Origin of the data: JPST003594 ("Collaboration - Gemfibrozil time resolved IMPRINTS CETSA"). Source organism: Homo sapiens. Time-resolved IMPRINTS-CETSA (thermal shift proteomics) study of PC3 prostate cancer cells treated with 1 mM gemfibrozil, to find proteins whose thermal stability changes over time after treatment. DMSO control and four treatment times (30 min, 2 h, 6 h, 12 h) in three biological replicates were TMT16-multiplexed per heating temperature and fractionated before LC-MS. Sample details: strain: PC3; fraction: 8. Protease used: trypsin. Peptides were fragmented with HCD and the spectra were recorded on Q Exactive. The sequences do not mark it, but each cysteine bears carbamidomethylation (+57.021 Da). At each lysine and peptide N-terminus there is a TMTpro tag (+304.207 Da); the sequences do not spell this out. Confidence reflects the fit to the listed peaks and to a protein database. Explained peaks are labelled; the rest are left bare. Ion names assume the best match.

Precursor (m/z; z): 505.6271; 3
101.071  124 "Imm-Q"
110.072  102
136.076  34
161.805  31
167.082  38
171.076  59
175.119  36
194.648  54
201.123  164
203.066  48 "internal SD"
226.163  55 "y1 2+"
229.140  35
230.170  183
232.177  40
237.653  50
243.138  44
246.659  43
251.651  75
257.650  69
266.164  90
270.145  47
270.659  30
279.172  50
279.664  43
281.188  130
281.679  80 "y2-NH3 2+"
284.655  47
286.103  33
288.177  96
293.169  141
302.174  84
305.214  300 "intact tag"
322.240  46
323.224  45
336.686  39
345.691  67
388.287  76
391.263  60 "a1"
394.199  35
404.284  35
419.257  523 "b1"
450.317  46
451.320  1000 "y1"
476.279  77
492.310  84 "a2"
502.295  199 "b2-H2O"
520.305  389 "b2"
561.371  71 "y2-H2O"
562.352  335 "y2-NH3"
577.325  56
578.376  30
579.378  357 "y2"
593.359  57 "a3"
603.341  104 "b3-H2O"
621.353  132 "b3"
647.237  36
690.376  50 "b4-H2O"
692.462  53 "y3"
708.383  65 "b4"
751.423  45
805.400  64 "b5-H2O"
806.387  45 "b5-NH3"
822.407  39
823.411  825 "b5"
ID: NTTSDLQK (confidence 0.99)
Modifications: only the fixed ones
Calculated monoisotopic mass: 1513.8597 Da
Precursor error: -0.2 ppm
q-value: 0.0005
Source protein: Hepatoma-derived growth factor-related protein 3 (HDGFL3, Q9Y3E1)
Residues: 191-198
Order not fixed by the main ion series: none